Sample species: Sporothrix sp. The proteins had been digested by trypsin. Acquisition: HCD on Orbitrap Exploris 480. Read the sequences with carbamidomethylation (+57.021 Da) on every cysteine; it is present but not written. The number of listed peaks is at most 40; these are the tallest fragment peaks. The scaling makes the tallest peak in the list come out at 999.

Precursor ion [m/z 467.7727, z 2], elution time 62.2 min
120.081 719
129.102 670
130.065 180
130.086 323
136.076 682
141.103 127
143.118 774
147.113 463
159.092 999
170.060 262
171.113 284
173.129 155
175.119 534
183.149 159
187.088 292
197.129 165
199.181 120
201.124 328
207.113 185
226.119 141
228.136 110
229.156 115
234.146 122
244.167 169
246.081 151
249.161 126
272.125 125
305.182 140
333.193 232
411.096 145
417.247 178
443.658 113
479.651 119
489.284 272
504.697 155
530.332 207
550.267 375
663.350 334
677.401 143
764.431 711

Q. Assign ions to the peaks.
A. a2 = 143.118 | immonium F = 120.081 | y6 = 764.431 | y1 = 175.119 | b2 = 171.113 | y4 = 530.332 | y3 = 417.247 | y5 = 677.401

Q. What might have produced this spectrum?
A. AVSFIIER
Posterior probability: 98%
Close rivals: none in contention

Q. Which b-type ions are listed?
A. b2.

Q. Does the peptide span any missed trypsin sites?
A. The peptide contains none.

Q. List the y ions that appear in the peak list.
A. y1, y3, y4, y5 and y6.